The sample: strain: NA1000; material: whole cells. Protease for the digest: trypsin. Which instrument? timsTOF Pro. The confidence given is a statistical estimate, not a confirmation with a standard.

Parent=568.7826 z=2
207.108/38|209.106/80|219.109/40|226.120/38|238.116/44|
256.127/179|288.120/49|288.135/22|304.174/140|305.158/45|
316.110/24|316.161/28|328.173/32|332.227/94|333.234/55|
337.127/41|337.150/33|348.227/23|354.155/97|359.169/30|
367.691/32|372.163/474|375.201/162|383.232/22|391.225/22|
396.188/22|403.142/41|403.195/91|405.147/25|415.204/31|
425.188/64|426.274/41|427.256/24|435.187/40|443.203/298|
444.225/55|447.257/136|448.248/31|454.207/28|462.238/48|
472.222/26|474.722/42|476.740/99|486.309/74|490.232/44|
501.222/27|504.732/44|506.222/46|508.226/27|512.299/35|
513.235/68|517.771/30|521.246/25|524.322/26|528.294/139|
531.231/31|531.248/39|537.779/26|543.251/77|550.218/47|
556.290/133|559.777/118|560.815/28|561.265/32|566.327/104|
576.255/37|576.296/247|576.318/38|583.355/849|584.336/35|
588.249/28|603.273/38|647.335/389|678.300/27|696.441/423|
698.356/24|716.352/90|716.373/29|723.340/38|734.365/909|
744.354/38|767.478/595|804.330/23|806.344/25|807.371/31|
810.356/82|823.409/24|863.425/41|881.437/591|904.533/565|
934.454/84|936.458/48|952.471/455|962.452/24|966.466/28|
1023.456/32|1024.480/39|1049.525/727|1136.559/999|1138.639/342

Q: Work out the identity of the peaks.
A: 332.23 (y3 +KGK), 447.26 (y4 +D), 576.30 (y5 +E), 647.34 (y6 +A), 734.37 (y7 +S), 367.69 (y7^2), 881.44 (y8 +F), 952.47 (y9 +A), 476.74 (y9^2), 1049.53 (y10 +P), 256.13 (b3 +SPA), 403.20 (b4 +F), 490.23 (b5 +S), 561.27 (b6 +A), 716.35 (y7-H2O), 359.17 (y7-NH3^2), 863.43 (y8-H2O), 934.45 (y9-H2O), 238.12 (b3-H2O), 472.22 (b5-H2O), 543.25 (b6-H2O), 375.20 (a4), 559.78 (prec-H2O^2), 1136.56 (prec), 288.12 (SAE internal), 403.14 (SAED internal), 435.19 (FSAE internal), 603.27 (PAFSAE internal)

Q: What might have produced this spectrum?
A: SPAFSAEDKGK
How sure: very high, 99%
Close rivals: none close

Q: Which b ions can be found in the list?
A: b3, b4, b5 and b6.